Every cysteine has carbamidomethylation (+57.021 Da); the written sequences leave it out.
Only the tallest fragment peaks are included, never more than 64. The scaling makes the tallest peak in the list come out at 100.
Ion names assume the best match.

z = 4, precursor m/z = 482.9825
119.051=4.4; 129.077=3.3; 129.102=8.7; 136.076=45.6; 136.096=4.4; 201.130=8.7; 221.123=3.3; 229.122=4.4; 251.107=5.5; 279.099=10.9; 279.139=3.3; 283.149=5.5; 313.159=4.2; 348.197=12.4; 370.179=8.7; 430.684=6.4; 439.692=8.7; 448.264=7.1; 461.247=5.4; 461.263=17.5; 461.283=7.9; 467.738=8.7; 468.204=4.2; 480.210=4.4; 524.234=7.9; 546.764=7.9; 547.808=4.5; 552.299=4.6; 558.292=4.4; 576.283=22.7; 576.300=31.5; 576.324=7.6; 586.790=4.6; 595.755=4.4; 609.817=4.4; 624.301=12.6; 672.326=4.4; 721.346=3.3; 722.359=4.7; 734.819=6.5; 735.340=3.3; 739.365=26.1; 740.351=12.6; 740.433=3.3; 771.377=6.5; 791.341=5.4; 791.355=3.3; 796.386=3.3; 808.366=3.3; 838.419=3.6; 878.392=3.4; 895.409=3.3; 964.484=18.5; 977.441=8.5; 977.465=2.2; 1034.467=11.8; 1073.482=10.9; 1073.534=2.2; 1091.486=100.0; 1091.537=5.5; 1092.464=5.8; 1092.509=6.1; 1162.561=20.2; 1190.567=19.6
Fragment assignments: 129.102 = y1-H2O | 136.076 = imm. Y | 279.099 = internal YD | 370.179 = y6^2 | 430.684 = b9-H2O^2 | 439.692 = b9^2 | 461.263 = y4 | 467.738 = y9-H2O^2 | 558.292 = y5-H2O | 576.300 = y5 | 721.346 = y6-H2O | 734.819 = b15^2 | 739.365 = y6 | 791.341 = b8 | 791.355 = b16^2 | 838.419 = y7 | 878.392 = b9 | 977.441 = b10 | 1034.467 = b11 | 1073.482 = b12-H2O | 1091.486 = b12 | 1162.561 = a13 | 1190.567 = b13
Putative peptide: GTHGEHTASVGGVYDLSNK
Reliability: almost certain, 99%
PTMs: none | Formula: C81H125N25O30 | Calculated monoisotopic mass: 1927.9024 Da | Error: -0.8 ppm | Intensity explained: 60% | Backbone bonds with an ion: 9 of 18 | Residues the ladder does not order: G1-A8, S17-K19

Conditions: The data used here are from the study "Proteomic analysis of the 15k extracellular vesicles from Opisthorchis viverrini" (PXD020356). The sample is from Opisthorchis viverrini. Recorded for this sample: material: extracellular vesicles pelleting at 15,000 g (microvesicles); extract: EV cargo (luminal) proteins. The digesting enzyme was trypsin. MS/MS acquired on TripleTOF 6600.